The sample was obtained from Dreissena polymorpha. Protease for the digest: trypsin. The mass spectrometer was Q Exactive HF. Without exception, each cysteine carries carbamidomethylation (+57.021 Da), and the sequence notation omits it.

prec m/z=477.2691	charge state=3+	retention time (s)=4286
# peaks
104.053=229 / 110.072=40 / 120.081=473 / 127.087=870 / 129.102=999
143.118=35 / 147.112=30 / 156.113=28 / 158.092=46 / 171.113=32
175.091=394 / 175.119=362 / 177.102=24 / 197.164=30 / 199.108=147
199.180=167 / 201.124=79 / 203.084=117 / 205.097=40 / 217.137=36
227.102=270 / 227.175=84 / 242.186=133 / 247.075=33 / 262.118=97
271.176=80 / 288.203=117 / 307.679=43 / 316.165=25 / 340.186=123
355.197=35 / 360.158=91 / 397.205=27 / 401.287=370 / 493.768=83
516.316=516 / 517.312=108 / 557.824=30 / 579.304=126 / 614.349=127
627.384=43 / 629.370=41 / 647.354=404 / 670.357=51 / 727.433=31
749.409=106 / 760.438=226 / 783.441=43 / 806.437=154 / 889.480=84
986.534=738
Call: AMLKPEIMDLIR
Match probability: 0.99
PTMs: none
Chemical formula: C63H112N16O17S2
Theoretical neutral mass: 1428.7833 Da
Error: +1.5 ppm
Source protein: ELMO domain-containing protein (DPMN_175949, A0A9D4E635)
Protein positions: 527-538
Precursor neutral mass: 1428.785 Da
Order taken from the database: A1-M2
Matched peaks:
- 175.119: y1
- 288.203: y2
- 401.287: y3
- 516.316: y4
- 647.354: y5
- 760.438: y6
- 889.480: y7
- 986.534: y8
- 493.768: y8++
- 203.084: b2
- 316.165: b3
- 670.357: b6
- 783.441: b7
- 158.092: y1-NH3
- 271.176: y2-NH3
- 175.091: a2
- 199.108: int. PE-CO
- 199.180: int. LI-CO
- 227.102: int. PE
- 227.175: int. LI
- 242.186: int. LK
- 247.075: int. MD
- 340.186: int. PEI
- 355.197: int. KPE
- 360.158: int. IMD
- 104.053: M immonium